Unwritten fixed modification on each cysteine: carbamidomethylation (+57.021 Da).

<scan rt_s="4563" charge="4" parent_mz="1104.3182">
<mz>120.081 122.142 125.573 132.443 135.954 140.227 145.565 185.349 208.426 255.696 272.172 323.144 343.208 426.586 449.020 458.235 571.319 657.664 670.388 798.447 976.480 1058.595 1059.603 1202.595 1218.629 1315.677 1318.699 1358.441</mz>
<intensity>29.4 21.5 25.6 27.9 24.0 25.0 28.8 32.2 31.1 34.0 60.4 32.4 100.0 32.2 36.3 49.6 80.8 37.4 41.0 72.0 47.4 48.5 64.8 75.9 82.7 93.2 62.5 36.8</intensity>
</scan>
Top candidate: KINMMEQVLDIPSQEVISKDNANVTIDAVCFIQVIDAPR - very likely
PTMs: only the fixed ones; Molecular formula: C191H317N51O62S3; Calculated monoisotopic mass: 4413.2382 Da; Precursor mass error: +1.2 ppm; Matched intensity: 55%; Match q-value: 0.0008; Species: Escherichia coli; Observed mass: 4413.244 Da; Residues whose order the peaks leave open: K1-D10, P12-V29, F31-I32, P38-R39
Assigned peaks:
* 272.172 = y2
* 343.208 = y3
* 458.235 = y4
* 571.319 = y5
* 670.388 = y6
* 798.447 = y7
* 1058.595 = y9
* 1218.629 = y10
* 1202.595 = b10
* 1315.677 = b11
* 120.081 = imm. F

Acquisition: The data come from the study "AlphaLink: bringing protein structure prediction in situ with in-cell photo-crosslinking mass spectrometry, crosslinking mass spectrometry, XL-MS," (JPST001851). This sample is of Escherichia coli origin. Recorded for this sample: run type: fraction series; strain: K12; material: cells; treatment: photo-leucine labelling and in-cell UV crosslinking; dose: 0.75 mM photo-leucine; time: 22 h growth; medium: M9 minimal medium with 0.2% glucose; extract: membrane fraction, crosslinked peptides enriched by SCX and SEC; fraction: SCX20_SEC6. The proteins underwent trypsin digestion. Spectrometer: Orbitrap Fusion Lumos.